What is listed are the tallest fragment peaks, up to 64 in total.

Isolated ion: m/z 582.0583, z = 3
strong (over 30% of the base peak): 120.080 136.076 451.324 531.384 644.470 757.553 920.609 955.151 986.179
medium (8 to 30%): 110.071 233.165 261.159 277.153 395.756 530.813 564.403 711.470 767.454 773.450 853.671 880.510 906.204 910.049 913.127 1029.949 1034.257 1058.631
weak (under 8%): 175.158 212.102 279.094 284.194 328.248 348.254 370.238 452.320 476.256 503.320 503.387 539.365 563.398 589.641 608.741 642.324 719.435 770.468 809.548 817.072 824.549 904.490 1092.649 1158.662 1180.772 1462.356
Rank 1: (tmtpro)-IILLYIFLK(tmtpro), 99%
Theoretical neutral mass: 1743.1559 Da
Precursor error: -1.6 ppm
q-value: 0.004
From protein: Syntaxin-binding protein 1 (STXBP1, P61764)
Location: 407-415
Protein's organism: Homo sapiens
Precursor neutral mass: 1743.153 Da
Order taken from the database: I1-I2
Explained peaks:
b4 757.553
imm(Y) 136.076
y1 451.324
b3 644.470
imm(F) 120.080
b2 531.384
b5 920.609
y3 711.470
y2 564.403
internal IF-CO 233.165
internal IF 261.159
y4 824.549
b7 1180.772
a2 503.387

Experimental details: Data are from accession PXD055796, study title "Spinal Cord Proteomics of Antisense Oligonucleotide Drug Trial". Sampled organism(s): Homo sapiens. Recorded for this sample: run type: fraction series; material: spinal cord tissue; extract: high-pH reversed-phase peptide fraction; fraction: 86. Proteolysis: trypsin. MS/MS on Orbitrap Astral, fragmentation by HCD.